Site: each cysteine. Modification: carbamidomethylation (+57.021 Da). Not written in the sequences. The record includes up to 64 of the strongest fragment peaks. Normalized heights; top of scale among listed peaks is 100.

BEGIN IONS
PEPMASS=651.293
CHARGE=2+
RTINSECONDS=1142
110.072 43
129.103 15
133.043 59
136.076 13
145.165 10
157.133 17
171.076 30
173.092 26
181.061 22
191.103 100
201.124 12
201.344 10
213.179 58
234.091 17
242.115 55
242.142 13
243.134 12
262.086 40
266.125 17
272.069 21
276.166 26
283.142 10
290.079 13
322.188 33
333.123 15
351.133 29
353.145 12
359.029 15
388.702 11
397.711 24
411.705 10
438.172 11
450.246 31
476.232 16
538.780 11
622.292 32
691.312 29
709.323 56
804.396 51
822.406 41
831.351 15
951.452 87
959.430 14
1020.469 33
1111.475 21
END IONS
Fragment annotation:
- y2, 191.10
- y3, 351.13
- b3, 322.19
- b4, 450.25
- b6, 622.29
- b7, 709.32
- b8, 822.41
- b8(2+), 411.71
- b9, 951.45
- b9(2+), 476.23
- b10, 1111.48
- y2-H2O, 173.09
- y3-H2O, 333.12
- b7-H2O, 691.31
- b8-H2O, 804.40
- a2, 157.13
- SL internal, 201.12
- CT-CO internal, 234.09
- LE internal, 243.13
- CT internal, 262.09
- HQ internal, 266.13
- EC-H2O internal, 272.07
- EC internal, 290.08
- HQGD internal, 438.17
- imm. H, 110.07
- imm. C(cam), 133.04
Likeliest peptide: ALHQGDSLECTA
Reliability: near certain
Modifications: only the fixed ones | Share of listed intensity explained: 68% | Bond coverage: 7 of 11 | Precursor neutral mass: 1300.571 Da | Termini: one end was not made by the enzyme | Residues the ladder does not order: A1-H3, G5-D6, T11-A12

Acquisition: Biological source: Homo sapiens. The study identifies proteins associated with VCX3A in the nuclei of A375 melanoma and PC-9 lung adenocarcinoma cells. Cells carrying a doxycycline-inducible 3xFlag-VCX3A construct were grown with or without doxycycline, and the uninduced samples served as matched anti-Flag immunoprecipitation controls. Conditions of this sample: material: nuclear extract; genotype: doxycycline-inducible 3xFlag-VCX3A; extract: anti-Flag immunoprecipitate. Proteins were cut into peptides with trypsin. Which instrument and fragmentation? Q Exactive HF and HCD.